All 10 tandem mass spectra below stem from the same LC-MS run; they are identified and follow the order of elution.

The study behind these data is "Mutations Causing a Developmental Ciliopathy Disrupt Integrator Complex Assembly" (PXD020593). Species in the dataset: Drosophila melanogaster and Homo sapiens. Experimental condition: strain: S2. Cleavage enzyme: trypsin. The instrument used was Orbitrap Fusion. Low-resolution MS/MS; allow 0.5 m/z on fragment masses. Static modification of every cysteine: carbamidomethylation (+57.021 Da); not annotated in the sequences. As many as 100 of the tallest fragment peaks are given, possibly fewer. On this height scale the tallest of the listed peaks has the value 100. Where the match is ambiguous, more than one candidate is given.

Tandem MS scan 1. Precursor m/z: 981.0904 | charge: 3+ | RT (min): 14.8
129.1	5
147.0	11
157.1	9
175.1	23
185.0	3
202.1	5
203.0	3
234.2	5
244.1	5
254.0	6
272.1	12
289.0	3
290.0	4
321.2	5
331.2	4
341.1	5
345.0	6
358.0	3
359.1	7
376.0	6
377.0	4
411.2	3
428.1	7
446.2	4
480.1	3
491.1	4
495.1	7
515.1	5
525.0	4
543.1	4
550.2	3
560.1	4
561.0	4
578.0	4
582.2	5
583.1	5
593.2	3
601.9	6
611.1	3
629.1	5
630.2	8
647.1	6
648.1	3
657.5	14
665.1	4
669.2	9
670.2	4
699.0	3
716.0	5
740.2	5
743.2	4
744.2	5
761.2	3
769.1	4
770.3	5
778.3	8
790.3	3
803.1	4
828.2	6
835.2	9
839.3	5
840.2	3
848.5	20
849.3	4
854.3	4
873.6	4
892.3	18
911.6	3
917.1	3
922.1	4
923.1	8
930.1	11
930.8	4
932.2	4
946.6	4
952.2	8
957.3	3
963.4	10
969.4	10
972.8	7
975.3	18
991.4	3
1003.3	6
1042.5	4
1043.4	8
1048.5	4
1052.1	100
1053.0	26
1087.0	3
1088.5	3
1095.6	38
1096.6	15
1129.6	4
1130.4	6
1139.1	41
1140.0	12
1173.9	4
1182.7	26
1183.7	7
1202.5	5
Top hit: SSN[+0.9840]SSNSSSPFYRPEPSSSTNASSSSSSK, fairly high, 90%; else SSNSSN[+0.9840]SSSPFYRPEPSSSTNASSSSSSK, very low, 5%
Positional isomers that this scan does not fully resolve.
Monoisotopic mass: 2940.2493 Da | Matched intensity: 53% | Backbone bonds with an ion: 19 of 28 | Residues the ladder does not order: S4-N6, P10-F11, P14-E15, P16-S18, S19-N21
Fragment matches (best match):
147.0 y1
157.1 b2-H2O
175.1 b2
234.2 y2
272.1 b3-H2O
290.0 b3
321.2 y3
359.1 b4-H2O
495.1 y5
578.0 b6
582.2 y6
657.5 y14^2+
665.1 b7
669.2 y7
670.2 y7 M+1
740.2 y8
770.3 y16^2+
839.3 b9
840.2 b9 M+1
848.5 y17^2+
923.1 y27^3+
930.1 y18^2+
952.2 y28^3+
975.3 prec-H2O^3+
1042.5 y11
1043.4 y20-NH3^2+ or y20-H2O^2+
1052.1 y20^2+
1095.6 y21^2+
1139.1 y22^2+
1182.7 y23^2+

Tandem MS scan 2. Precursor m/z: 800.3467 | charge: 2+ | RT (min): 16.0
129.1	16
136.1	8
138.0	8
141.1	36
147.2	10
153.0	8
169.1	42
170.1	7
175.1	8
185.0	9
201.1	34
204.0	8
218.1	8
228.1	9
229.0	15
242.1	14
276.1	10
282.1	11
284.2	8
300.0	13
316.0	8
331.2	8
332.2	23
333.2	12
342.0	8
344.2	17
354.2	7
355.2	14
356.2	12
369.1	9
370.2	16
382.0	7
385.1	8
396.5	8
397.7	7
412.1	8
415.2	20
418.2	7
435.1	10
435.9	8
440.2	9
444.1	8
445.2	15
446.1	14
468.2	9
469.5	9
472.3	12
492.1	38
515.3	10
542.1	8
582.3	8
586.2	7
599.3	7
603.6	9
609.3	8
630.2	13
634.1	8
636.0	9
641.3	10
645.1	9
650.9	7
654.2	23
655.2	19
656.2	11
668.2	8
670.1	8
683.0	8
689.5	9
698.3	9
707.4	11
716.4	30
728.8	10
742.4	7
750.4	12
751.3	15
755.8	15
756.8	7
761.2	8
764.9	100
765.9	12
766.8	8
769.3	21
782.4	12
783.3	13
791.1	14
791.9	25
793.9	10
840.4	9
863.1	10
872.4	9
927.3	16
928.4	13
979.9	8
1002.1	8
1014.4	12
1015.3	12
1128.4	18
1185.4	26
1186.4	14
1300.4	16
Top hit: APMN[+0.9840]GNSSANYGPYR, high, 98%
Monoisotopic mass: 1598.6784 Da | Matched intensity: 37% | Backbone bonds with an ion: 12 of 14 | Residues the ladder does not order: N10-Y11, P13-Y14
Fragment matches:
136.1 imm(Y)
141.1 a2
169.1 b2
175.1 y1
282.1 b3-H2O
300.0 b3
415.2 b4
418.2 y3-NH3
435.1 y3
444.1 a5
492.1 y4
586.2 b6
650.9 y12^2+
716.4 y13^2+
751.3 y6-H2O
764.9 y14^2+
769.3 y6
840.4 y7
927.3 y8
1014.4 y9
1128.4 y10
1185.4 y11
1186.4 y11 M+1
1300.4 y12

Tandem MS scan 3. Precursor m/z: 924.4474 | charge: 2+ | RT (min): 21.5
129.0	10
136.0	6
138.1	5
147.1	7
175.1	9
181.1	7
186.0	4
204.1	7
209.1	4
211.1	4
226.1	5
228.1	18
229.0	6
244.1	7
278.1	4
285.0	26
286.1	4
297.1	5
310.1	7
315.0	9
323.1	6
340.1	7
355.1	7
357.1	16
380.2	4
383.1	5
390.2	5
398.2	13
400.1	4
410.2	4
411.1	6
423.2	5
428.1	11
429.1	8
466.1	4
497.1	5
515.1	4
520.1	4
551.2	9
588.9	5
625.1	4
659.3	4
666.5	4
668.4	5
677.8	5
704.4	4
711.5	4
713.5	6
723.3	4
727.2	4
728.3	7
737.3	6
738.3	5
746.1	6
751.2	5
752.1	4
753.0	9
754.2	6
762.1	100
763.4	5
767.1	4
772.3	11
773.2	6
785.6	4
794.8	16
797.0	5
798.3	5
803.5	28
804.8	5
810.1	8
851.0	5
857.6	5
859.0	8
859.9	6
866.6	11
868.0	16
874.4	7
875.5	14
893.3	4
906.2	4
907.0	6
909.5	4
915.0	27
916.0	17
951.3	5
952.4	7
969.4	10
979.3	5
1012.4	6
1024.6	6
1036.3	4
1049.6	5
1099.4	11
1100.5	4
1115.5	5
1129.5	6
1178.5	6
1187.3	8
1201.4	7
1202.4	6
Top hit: LNEAMSSYDVADKLYK picked at isotope +1, high, 99%
Monoisotopic mass: 1845.8819 Da | Matched intensity: 19% | Backbone bonds with an ion: 9 of 15 | Residues the ladder does not order: L1-N2, M5-V10
Fragment matches:
129.0 y1-H2O
136.0 imm(Y)
147.1 y1
211.1 b2-NH3
228.1 b2
310.1 y2
340.1 b3-NH3
357.1 b3
400.1 a4
410.2 b4-H2O
411.1 b4-NH3
423.2 y3
428.1 b4
551.2 y4
666.5 y5
737.3 y6
915.0 prec-H2O^2+

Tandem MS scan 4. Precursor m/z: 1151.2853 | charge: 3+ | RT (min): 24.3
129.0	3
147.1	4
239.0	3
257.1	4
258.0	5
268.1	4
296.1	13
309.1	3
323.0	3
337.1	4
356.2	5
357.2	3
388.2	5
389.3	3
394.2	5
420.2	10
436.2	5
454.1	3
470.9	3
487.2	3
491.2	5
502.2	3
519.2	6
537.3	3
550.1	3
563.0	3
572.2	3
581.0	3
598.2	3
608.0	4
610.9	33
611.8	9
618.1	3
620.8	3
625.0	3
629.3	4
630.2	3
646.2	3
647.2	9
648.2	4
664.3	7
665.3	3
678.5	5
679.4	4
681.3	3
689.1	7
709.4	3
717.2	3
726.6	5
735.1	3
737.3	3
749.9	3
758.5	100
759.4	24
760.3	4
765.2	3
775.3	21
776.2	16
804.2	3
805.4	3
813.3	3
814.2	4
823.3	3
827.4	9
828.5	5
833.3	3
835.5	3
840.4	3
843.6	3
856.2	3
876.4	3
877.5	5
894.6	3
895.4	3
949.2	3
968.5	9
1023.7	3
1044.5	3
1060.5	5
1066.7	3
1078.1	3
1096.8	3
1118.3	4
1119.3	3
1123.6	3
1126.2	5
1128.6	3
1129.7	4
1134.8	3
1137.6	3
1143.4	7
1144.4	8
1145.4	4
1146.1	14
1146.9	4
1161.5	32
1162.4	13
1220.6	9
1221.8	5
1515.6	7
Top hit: VPAPAPPSSQQTPPPQVQQPPTPPAQPTAAVLQK picked at isotope +1, fairly high, 90%
Monoisotopic mass: 3449.8307 Da | Matched intensity: 45% | Backbone bonds with an ion: 13 of 33 | Residues the ladder does not order: V1-A3, P4-A5, P6-Q11, P13-V17, P20-T22, P24-Q26, P27-T28, L32-Q33
Fragment matches:
147.1 y1
257.1 y2-H2O
258.0 y2-NH3
268.1 b3
388.2 y3
436.2 b5
487.2 y4
610.9 y12^2+
629.3 y6
758.5 y15^2+
827.4 y8
828.5 y8 M+1
840.4 b17^2+
968.5 b19^2+
1060.5 b11
1123.6 y11
1144.4 b12-NH3
1145.4 b12-NH3 M+1
1146.1 y22^2+
1161.5 b12
1162.4 b12 M+1
1220.6 y12
1221.8 y12 M+1

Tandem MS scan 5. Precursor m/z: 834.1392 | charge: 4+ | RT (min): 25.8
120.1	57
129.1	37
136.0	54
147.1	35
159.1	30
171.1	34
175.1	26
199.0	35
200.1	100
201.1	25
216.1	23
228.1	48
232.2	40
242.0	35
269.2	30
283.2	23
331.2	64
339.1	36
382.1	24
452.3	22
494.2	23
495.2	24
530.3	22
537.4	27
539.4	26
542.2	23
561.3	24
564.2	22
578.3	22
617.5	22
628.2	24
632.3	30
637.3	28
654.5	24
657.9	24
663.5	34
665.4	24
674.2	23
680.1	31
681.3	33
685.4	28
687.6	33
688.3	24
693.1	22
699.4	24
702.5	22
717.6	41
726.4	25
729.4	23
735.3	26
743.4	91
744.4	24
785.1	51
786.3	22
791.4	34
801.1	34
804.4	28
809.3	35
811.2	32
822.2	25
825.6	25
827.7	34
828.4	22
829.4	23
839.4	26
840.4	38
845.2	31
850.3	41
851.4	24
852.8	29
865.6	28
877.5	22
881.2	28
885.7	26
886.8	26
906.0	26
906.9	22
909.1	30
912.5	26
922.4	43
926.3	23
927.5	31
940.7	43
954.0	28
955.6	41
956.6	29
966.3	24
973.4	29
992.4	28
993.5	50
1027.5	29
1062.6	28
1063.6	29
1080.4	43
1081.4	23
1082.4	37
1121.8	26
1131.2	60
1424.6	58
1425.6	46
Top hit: NKETGASKGEATVTYDDTNAAQSAIEWFDGR picked at isotope +1, high, 98%
Monoisotopic mass: 3331.5229 Da | Matched intensity: 19% | Backbone bonds with an ion: 13 of 30 | Residues the ladder does not order: N1-G5, A6-S7, K8-A11, T12-V13, T14-N19, A21-Q22, E26-W27, F28-D29
Fragment matches:
120.1 imm(F)
136.0 imm(Y)
159.1 imm(W)
175.1 y1
232.2 y2
494.2 y4
530.3 b5
537.4 b11^2+
637.3 b13^2+
688.3 b7
809.3 y6
829.4 prec-H2O^4+
922.4 y7
992.4 b19^2+
993.5 y8
1027.5 b20^2+
1080.4 y9
1081.4 y9 M+1

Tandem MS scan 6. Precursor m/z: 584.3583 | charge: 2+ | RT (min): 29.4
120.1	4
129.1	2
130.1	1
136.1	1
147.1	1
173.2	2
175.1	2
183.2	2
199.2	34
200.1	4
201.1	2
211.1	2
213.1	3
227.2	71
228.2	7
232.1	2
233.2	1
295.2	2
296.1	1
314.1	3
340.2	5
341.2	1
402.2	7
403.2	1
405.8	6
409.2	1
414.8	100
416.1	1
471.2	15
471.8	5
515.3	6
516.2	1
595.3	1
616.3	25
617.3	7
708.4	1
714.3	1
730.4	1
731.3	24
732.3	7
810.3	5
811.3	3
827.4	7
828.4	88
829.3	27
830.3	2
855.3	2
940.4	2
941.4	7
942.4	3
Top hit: LLLPN[+0.9840]TLGLGR, high, 98%
Monoisotopic mass: 1166.7023 Da | Matched intensity: 86% | Backbone bonds with an ion: 6 of 10 | Residues the ladder does not order: G8-R11
Fragment matches:
199.2 a2
227.2 b2
340.2 b3
402.2 y4
403.2 y4 M+1
405.8 y8-H2O^2+
414.8 y8^2+
471.2 y9^2+
515.3 y5
516.2 y5 M+1
616.3 y6
617.3 y6 M+1
731.3 y7
732.3 y7 M+1
810.3 y8-H2O
828.4 y8
829.3 y8 M+1
941.4 y9
942.4 y9 M+1

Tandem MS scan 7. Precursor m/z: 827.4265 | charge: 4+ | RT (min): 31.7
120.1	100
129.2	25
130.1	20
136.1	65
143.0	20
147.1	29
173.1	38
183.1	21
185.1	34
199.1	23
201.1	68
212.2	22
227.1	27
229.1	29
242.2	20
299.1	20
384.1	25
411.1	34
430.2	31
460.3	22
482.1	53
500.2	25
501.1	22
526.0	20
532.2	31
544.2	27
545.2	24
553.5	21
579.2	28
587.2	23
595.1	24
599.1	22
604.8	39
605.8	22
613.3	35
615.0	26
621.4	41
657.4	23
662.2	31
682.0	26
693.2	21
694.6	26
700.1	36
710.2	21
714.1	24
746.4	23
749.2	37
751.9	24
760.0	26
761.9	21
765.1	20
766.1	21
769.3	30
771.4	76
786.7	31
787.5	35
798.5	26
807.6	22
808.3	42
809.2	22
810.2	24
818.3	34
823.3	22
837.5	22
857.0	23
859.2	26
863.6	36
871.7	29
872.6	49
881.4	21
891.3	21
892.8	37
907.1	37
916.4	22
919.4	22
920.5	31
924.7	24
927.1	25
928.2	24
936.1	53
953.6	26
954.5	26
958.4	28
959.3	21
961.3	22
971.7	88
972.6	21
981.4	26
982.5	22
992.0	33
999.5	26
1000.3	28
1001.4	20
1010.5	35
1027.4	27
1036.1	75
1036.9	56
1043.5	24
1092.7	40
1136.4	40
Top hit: EAIDAIYASTSLEAQQESIVESLANKNPSVK picked at isotope +1, high, 98%
Monoisotopic mass: 3304.6674 Da | Matched intensity: 25% | Backbone bonds with an ion: 12 of 30 | Residues the ladder does not order: E1-A2, I3-A5, Y7-T10, L12-E13, E17-S18, I19-K26, P28-V30
Fragment matches:
129.2 y1-H2O
136.1 imm(Y)
147.1 y1
173.1 a2
183.1 b2-H2O
201.1 b2
430.2 y4
500.2 b5
544.2 y5
613.3 b6
700.1 y13^2+
808.3 y15^2+
916.4 b9-H2O
936.1 y17^2+
971.7 y18^2+
1036.1 y19^2+ or y29^3+
1092.7 y20^2+
1136.4 y21^2+

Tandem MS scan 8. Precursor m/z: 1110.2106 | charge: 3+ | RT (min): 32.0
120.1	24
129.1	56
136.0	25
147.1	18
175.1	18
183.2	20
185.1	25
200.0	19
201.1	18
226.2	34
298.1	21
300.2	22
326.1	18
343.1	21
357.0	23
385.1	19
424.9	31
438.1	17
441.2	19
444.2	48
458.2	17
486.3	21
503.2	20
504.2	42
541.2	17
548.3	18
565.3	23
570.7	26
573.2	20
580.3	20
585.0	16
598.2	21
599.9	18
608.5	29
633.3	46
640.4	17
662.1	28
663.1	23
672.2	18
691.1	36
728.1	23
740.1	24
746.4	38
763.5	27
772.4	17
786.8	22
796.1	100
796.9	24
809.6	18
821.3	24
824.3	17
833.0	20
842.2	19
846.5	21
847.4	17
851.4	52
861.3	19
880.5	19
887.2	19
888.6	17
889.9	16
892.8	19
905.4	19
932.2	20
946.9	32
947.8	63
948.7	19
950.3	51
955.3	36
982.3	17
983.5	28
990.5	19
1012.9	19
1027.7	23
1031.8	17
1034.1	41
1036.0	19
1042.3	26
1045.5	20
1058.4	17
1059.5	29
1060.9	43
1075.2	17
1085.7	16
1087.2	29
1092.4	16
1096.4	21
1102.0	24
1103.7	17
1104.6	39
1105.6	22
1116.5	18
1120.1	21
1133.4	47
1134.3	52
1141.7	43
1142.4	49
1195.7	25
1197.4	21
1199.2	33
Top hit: LDKFELDALGYETIEPIGGSHSNITSMFSR picked at isotope +1, high, 99%
Monoisotopic mass: 3326.6129 Da | Matched intensity: 24% | Backbone bonds with an ion: 13 of 29 | Residues the ladder does not order: L1-D2, E5-L6, A8-L9, G10-E15, P16-I17, G18-S20, N23-I24, T25-S29
Fragment matches:
120.1 imm(F)
136.0 imm(Y)
175.1 y1
357.0 b3
486.3 b4-H2O
504.2 b4
633.3 b5 or b11^2+
691.1 y13^2+
728.1 y6
746.4 b6
796.1 y15^2+
861.3 b7
955.3 y8
1031.8 b19^2+ or y19^2+
1034.1 y28^3+
1042.3 y9
1045.5 b9
1075.2 b20^2+
1142.4 y21^2+

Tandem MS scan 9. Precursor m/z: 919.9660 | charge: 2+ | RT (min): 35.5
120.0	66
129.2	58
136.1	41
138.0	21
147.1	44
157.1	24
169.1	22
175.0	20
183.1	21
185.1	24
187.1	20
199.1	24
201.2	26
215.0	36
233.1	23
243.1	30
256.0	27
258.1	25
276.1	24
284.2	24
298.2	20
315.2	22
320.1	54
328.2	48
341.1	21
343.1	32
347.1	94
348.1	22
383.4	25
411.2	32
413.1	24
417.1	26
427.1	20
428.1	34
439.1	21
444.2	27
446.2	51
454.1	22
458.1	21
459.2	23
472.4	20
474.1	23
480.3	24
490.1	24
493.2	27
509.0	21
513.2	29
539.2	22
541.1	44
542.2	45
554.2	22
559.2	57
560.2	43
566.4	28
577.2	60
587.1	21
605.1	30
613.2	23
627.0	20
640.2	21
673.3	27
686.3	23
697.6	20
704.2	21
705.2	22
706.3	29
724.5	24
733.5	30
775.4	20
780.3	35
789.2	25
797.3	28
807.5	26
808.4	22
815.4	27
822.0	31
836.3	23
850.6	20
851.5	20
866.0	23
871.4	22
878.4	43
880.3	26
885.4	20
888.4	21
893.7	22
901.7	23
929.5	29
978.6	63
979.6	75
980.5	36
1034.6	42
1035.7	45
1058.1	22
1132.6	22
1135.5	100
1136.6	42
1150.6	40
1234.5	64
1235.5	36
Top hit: DGM[+15.9949]N[+0.9840]GIVTNLTFLVAEK, fairly high, 90%
Monoisotopic mass: 1837.9132 Da | Matched intensity: 29% | Backbone bonds with an ion: 11 of 16 | Residues the ladder does not order: D1-M3, N4-I6, N9-L10
Fragment matches:
120.0 imm(F)
147.1 y1
258.1 y2-H2O
276.1 y2
320.1 b3
347.1 y3
417.1 b4-H2O
446.2 y4
474.1 b5-H2O
559.2 y5
587.1 b6-H2O
605.1 b6
686.3 b7-H2O
704.2 b7
706.3 y6
807.5 y7
1034.6 y9
1135.5 y10
1136.6 y10 M+1
1234.5 y11
1235.5 y11 M+1

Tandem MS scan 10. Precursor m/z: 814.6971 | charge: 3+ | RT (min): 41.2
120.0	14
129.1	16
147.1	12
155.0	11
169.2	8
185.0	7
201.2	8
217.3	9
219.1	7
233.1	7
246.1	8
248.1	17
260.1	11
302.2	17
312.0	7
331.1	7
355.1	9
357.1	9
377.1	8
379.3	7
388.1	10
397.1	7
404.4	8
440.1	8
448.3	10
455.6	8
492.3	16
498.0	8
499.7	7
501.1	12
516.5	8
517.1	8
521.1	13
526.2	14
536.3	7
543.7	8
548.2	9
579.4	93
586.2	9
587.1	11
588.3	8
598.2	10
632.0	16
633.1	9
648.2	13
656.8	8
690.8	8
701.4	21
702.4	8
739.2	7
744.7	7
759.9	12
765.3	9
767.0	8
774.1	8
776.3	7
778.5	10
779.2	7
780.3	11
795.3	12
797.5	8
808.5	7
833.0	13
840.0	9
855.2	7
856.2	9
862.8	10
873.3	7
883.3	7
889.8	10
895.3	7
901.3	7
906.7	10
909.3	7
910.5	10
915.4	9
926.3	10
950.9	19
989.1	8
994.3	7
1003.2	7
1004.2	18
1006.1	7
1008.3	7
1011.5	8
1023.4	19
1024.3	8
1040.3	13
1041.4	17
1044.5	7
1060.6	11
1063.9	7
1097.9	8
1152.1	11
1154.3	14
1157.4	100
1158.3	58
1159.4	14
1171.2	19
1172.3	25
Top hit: MGPFSQFMNMIPGFSQDFMTK picked at isotope +1, fairly high, 95%; else MGPFSQFMN[+0.9840]MIPGFSQDFMTK, very low, 5%
The extra dalton could be deamidation or an isotope peak.
Monoisotopic mass: 2440.0724 Da | Matched intensity: 35% | Backbone bonds with an ion: 12 of 20 | Residues the ladder does not order: M1-Q6, P12-G13, S15-D17
Fragment matches (best match):
120.0 imm(F)
147.1 y1
248.1 y2
379.3 y3
526.2 y4
579.4 y10^2+
586.2 b10^2+
648.2 b6
701.4 y12^2+
795.3 b7
856.2 y7
909.3 b8-NH3
926.3 b8
1003.2 y8
1040.3 b9
1097.9 b19^2+
1157.4 y10
1158.3 y10 M+1